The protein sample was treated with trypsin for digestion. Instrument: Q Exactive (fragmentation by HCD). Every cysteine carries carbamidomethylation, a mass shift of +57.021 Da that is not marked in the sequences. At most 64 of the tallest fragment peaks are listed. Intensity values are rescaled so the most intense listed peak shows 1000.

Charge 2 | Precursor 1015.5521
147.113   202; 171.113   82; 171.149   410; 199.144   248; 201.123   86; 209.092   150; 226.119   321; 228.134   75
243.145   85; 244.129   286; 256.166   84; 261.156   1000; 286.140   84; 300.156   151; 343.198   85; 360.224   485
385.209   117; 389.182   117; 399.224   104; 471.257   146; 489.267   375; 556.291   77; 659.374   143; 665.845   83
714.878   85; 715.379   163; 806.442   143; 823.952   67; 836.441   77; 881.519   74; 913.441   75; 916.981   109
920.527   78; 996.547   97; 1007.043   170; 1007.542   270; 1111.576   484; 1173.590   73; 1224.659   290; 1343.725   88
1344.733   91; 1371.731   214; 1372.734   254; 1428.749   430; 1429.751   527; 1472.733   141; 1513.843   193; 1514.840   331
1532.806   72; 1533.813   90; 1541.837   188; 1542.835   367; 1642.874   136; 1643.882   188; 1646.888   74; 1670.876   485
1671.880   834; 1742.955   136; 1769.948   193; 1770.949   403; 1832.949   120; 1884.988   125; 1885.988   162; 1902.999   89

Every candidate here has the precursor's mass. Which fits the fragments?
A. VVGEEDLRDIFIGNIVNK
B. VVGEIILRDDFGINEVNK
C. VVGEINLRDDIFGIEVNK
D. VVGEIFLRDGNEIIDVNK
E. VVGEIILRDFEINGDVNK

The answer is C. Matched b and y ions per candidate: 8 for A, 11 for B, 21 for C, 9 for D and 9 for E.

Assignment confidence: 99%
Assignments: y_1 147.113; y_2 261.156; y_3 360.224; y_4 489.267; y_6 659.374; y_7 806.442; y_13 1532.806; b_2 199.144; b_3 256.166; b_4 385.209; b_8 881.519; b_9 996.547; b_10 1111.576; b_10^2 556.291; b_11 1224.659; b_12 1371.731; b_13 1428.749; b_13^2 714.878; b_14 1541.837; b_15 1670.876; b_16 1769.948; y_2-H2O 243.145; y_2-NH3 244.129; y_3-NH3 343.198; y_4-H2O 471.257; a_2 171.149; a_12 1343.725; a_14 1513.843; a_15 1642.874; parent-NH3^2 1007.043; int(GI) 171.113; int(IN) 228.134; int(VGE) 286.140; int(GEI) 300.156; int(VGEI) 399.224; parent-NH3^2 13C 1007.542; a_12 13C 1344.733; b_12 13C 1372.734; b_13 13C 1429.751; a_14 13C 1514.840; y_13 13C 1533.813; a_15 13C 1643.882; b_15 13C 1671.880; b_16 13C 1770.949